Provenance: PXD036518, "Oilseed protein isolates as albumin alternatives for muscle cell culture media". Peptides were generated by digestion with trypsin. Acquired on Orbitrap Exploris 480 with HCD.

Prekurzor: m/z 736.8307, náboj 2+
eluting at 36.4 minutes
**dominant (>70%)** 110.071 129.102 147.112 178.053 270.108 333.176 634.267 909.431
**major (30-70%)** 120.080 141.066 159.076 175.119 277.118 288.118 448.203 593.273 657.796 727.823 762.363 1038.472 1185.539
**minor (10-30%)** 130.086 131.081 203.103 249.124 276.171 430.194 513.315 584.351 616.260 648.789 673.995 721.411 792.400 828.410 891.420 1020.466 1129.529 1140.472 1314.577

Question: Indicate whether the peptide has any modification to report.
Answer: Yes; deamidation on N10.

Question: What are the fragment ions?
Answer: 909.431 [y8] | 634.267 [y6] | 129.102 [y1-H2O] | 270.108 [b3-H2O] | 333.176 [y3] | 147.112 [y1] | 448.203 [y4] | 1038.472 [y9] | 593.273 [y10++] | 762.363 [y7] | 141.066 [b2-H2O] | 1185.539 [y10] | 277.118 [internal-EF] | 288.118 [b3] | 727.823 [parent-H2O++] | 159.076 [b2] | 120.080 [F immonium] | 657.796 [y11++] | 130.086 [y1-NH3] | 1140.472 [b10] | 1314.577 [y11] | 648.789 [y11-H2O++] | 131.081 [a2] | 1020.466 [y9-H2O] | 891.420 [y8-H2O] | 616.260 [y6-H2O] | 249.124 [internal-EF-CO] | 430.194 [y4-H2O] | 276.171 [internal-FK]

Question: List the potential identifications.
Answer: {"GTEFEFKGEN(deam)GEK": 0.99}

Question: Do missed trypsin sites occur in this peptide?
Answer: After K7; 1 in total.